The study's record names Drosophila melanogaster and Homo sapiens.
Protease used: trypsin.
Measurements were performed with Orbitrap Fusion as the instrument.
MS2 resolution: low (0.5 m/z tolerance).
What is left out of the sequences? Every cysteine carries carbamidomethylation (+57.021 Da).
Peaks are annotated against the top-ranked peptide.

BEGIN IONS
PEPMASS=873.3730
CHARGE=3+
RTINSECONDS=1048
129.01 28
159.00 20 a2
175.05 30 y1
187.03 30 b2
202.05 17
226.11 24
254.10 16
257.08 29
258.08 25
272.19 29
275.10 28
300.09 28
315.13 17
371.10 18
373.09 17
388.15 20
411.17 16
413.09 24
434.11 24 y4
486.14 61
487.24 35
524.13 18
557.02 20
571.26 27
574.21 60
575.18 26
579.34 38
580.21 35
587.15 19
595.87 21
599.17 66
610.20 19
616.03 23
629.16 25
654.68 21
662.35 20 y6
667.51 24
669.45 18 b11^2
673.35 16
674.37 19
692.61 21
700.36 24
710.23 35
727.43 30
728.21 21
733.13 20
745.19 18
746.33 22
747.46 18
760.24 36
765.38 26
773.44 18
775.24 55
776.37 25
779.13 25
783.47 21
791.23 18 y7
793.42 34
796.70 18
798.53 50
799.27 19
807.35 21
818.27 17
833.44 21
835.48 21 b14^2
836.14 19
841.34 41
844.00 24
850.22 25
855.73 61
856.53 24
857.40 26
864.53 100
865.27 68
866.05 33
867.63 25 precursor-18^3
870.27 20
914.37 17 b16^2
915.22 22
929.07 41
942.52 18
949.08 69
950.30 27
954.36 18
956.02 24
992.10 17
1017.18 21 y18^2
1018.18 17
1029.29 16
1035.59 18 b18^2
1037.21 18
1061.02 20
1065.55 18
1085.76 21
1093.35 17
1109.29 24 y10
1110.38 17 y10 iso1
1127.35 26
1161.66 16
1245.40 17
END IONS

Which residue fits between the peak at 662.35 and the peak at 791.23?
Spacing 128.88 -> glutamate (E), residue mass 129.04.

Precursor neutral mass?
Mass (neutral) 2617.097 Da, computed as (m/z − 1.00728) × 3.

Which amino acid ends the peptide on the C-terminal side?
Arginine, i.e. R.

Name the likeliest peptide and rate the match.
GEVYHGYHFSCTACGTELDSTAR [very high]

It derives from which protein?
LIM domain-containing protein (stck, Q8INQ9, Drosophila melanogaster), residues 162 to 184.

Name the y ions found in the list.
y1, y4, y6, y7, y10 and y18.

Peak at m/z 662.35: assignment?
It is y6 at m/z 662.35: the last 6 residues (LDSTAR), charge 1+.